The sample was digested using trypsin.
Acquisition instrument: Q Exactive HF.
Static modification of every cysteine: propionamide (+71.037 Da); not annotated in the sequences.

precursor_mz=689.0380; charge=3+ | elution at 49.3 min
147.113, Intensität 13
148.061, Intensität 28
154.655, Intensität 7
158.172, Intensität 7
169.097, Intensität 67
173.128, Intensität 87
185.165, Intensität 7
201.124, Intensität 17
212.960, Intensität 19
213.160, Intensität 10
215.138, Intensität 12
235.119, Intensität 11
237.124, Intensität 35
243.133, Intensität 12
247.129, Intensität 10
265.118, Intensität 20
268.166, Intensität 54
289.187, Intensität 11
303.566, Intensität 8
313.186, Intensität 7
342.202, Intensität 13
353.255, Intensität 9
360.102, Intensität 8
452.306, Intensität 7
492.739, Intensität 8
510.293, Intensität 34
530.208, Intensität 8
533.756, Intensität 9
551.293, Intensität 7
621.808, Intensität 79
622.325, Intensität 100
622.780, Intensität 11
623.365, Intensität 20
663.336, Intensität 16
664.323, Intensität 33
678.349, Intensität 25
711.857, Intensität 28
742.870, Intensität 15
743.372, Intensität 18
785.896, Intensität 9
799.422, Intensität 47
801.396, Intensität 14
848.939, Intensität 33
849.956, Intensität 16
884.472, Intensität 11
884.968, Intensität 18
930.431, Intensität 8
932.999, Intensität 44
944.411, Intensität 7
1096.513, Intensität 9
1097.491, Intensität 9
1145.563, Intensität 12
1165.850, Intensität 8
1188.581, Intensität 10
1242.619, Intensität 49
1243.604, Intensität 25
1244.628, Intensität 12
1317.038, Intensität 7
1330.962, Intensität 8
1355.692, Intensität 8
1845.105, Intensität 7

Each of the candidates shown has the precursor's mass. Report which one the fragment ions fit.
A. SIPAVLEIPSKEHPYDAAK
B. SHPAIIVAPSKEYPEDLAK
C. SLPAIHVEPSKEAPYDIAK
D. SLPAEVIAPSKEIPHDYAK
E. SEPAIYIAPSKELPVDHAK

Option A: SIPAVLEIPSKEHPYDAAK. Matching the b and y ions to the spectrum gives 16 for A, 1 for B, 5 for C, 7 for D and 1 for E.

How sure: 99%
Matched peaks:
- 147.113: y1+
- 169.097: internal-PA
- 173.128: a2+
- 185.165: internal-VL-CO
- 201.124: b2+
- 213.160: internal-VL
- 215.138: internal-LE-CO
- 235.119: internal-HP
- 243.133: internal-LE
- 268.166: internal-PAV
- 289.187: y3+
- 313.186: internal-PSK
- 342.202: internal-VLE
- 510.293: internal-PAVLE
- 621.808: y11++
- 664.323: y6+
- 678.349: y12++
- 742.870: y13++
- 743.372: y13++ isotope
- 799.422: y14++
- 801.396: y7+
- 848.939: y15++
- 884.472: y16++
- 884.968: y16++ isotope
- 930.431: y8+
- 932.999: y17++
- 1145.563: y10+
- 1242.619: y11+
- 1355.692: y12+